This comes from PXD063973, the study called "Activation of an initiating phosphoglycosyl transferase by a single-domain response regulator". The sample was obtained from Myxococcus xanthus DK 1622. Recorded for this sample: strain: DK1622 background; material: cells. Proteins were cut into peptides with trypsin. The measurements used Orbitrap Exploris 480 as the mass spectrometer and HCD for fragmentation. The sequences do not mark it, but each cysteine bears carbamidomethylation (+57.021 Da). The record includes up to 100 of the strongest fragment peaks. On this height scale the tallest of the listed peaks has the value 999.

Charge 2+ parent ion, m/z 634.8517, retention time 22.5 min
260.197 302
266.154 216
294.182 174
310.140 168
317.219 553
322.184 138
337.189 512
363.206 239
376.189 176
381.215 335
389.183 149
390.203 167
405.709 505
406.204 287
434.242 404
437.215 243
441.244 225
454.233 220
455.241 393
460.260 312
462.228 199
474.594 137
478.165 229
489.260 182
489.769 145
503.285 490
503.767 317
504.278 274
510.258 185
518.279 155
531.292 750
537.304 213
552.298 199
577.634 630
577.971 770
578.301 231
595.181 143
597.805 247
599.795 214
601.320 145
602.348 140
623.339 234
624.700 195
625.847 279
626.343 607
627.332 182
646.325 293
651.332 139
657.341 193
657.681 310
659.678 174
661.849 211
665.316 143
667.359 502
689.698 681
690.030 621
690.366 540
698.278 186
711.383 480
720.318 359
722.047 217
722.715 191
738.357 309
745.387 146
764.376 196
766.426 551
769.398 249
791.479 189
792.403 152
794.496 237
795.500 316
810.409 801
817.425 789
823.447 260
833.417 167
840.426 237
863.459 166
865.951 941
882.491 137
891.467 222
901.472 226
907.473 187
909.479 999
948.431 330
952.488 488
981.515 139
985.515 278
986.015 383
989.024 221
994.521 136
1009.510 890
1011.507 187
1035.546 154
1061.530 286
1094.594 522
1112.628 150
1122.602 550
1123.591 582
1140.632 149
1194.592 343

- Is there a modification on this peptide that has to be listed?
  No reportable modification.

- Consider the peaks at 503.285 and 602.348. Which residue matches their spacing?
  The gap amounts to 99.063; the matching residue is valine (V) at residue mass 99.068.

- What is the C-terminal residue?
  That is lysine (K).

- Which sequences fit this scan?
  RYTFVVGEGLK
Reliability: 0.99

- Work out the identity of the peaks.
  b9 (1009.51), precursor-NH3++ (626.34), y3 (317.22), b6 (766.43), b10 (1122.60), y10-H2O (1094.59), b5 (667.36), y5 (503.29), b8 (952.49), y2 (260.20), precursor-H2O++ (625.85), b7 (823.45), y6 (602.35), a9 (981.52)

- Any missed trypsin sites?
  Yes, 1; the enzyme did not cut after R1.

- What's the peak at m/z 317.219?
  At m/z 317.219: y3, corresponding to the last 3 residues (GLK), charge 1+.

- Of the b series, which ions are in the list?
  b5, b6, b7, b8, b9 and b10.